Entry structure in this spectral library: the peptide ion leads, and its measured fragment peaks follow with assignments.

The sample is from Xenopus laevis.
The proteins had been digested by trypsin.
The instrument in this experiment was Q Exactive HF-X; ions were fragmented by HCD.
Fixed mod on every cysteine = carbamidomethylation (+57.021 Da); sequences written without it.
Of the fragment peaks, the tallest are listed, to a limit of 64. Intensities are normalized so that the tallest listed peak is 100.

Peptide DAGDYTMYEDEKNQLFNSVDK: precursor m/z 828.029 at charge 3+
159.0765 ... 100 a2
187.0715 ... 73 b2
136.0758 ... 36 imm(Y)
864.9067 ... 34 y14++
980.9500 ... 31 y16++
359.1196 ... 29 b4
244.0930 ... 28 b3
129.1024 ... 26 y1-H2O
930.4272 ... 25 y15++
156.0769 ... 25
262.1398 ... 25 y2
709.3497 ... 23 y6
185.1650 ... 22
1064.5392 ... 20 y9
443.1707 ... 19
1148.5055 ... 19 y19++
130.0652 ... 18
110.0717 ... 17
273.1350 ... 16 y5-NH3++
1087.6140 ... 16
562.2826 ... 16 y5
810.3214 ... 16
174.1600 ... 15
448.2405 ... 15 y4
822.4368 ... 15 y7
330.0863 ... 14
1062.4797 ... 13 y17++
147.1130 ... 13 y1
159.0916 ... 12
301.6476 ... 12
1192.6378 ... 12 y10
276.0652 ... 11
265.1185 ... 11 int YT
425.1619 ... 11
301.1316 ... 10
385.1830 ... 10
856.3987 ... 10 y14-NH3++
141.0659 ... 10
1436.7017 ... 10 y12
312.0763 ... 10
120.0811 ... 10 imm(F)
960.3851 ... 10
1099.5155 ... 9
556.2524 ... 9
690.2777 ... 9
415.1771 ... 9
213.1601 ... 9
307.1436 ... 8
1107.4579 ... 8
391.0917 ... 8
1236.4969 ... 8
133.0610 ... 8
783.3749 ... 8 y13++
130.0865 ... 8 y1-NH3
1565.7428 ... 7 y13
484.2515 ... 7
227.1031 ... 7
812.8215 ... 7
661.3432 ... 7 y11++
527.2104 ... 7
437.1685 ... 7 int GDYT
950.4937 ... 7 y8
157.0974 ... 7
774.3766 ... 6 y13-H2O++
Confidence: secure, 99%

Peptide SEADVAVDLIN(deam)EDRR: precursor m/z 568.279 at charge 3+
189.0869 ... 100 a2
217.0819 ... 91 b2
136.0756 ... 76
744.3787 ... 55 y13++ isotope
175.1189 ... 48 y1
458.7451 ... 45 y7++
601.3099 ... 44 y10++
743.8774 ... 43 y13++
650.8450 ... 38 y11++
286.1391 ... 37 int ADV
110.0715 ... 35
331.2194 ... 32 y2
120.0808 ... 31
301.6330 ... 29
129.1021 ... 28
154.0499 ... 28
708.3609 ... 26 y12++
126.0549 ... 26
171.0762 ... 26
345.6606 ... 20 y5++
575.2905 ... 18 y4
452.2240 ... 17
565.7903 ... 17 y9++
230.1132 ... 17
102.0553 ... 16 imm(E)
288.1482 ... 16 y4++
690.3157 ... 15 y5
359.2032 ... 15
615.2871 ... 14
159.0917 ... 13
143.1180 ... 13 int VA-CO
203.1028 ... 12
171.1126 ... 12 int VA
187.0714 ... 12 int AD
672.3074 ... 11
673.2943 ... 11 y5-NH3
147.1128 ... 11
101.0712 ... 11
516.2586 ... 10 y8++
357.1769 ... 10 int ADVA
536.1234 ... 9
130.0652 ... 9
185.0916 ... 9
187.1078 ... 8 int DV-CO
215.1022 ... 8 int DV
191.0818 ... 8
385.1340 ... 8 b4-H2O
288.1188 ... 8 b3
231.0979 ... 8
534.1288 ... 8
199.1803 ... 7
112.0870 ... 7 imm(R-NH3)
210.0251 ... 7
403.1459 ... 7 b4
786.3731 ... 7 y6-NH3
357.2484 ... 6
289.1615 ... 6
399.2236 ... 6 int AVDL
734.8708 ... 6 y13-H2O++
226.1187 ... 6
703.3792 ... 6
557.2802 ... 6 y4-H2O
541.3137 ... 6
251.1503 ... 6
Confidence: secure, 99%

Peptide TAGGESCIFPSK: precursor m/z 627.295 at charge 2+
145.0971 ... 100 a2
331.1971 ... 71 y3
1081.4967 ... 49 y10
173.0920 ... 42 b2
478.2658 ... 36 y4
838.4113 ... 20 y7
101.0712 ... 16 int AG-CO
234.1447 ... 12 y2
147.1126 ... 12 y1
1024.4749 ... 10 y9
129.1023 ... 9 y1-H2O
230.1134 ... 8 b3
301.6382 ... 8
244.0918 ... 6 int GGE
201.1232 ... 6
751.3771 ... 6 y6
102.0552 ... 6 imm(E)
361.1531 ... 6 int SCI
313.1863 ... 6 y3-H2O
136.0757 ... 5
120.0809 ... 5 imm(F)
591.3487 ... 5 y5
529.2736 ... 5
185.0918 ... 5 int PS
183.1127 ... 5
1152.5383 ... 5 y11
200.1390 ... 5
604.2404 ... 4
751.3083 ... 4
130.0864 ... 4 y1-NH3
1063.4822 ... 4 y10-H2O
115.0504 ... 4 int GG
212.1030 ... 4 b3-H2O
967.4573 ... 4 y8
460.2564 ... 4 y4-H2O
110.0715 ... 4
398.1664 ... 3 b5-H2O
733.2979 ... 3
187.0713 ... 3 int GE
129.0659 ... 3 int AG
723.3146 ... 3
248.0701 ... 3 int SC
491.1552 ... 3
216.1343 ... 3 y2-H2O
416.1782 ... 3 b5
228.1343 ... 3
175.1190 ... 3
618.2881 ... 3 precursor-H2O++
270.1449 ... 3
961.4677 ... 3
215.1389 ... 3
905.3893 ... 3 b9-H2O
244.1648 ... 2
287.1331 ... 2 b4
682.2875 ... 2
576.2448 ... 2
274.1215 ... 2 int CI
331.1250 ... 2 int GGES
357.1769 ... 2
274.1644 ... 2
832.4194 ... 2
269.1250 ... 2 b4-H2O
278.1539 ... 2
133.0430 ... 2 imm(C(cam))
Confidence: secure, 99%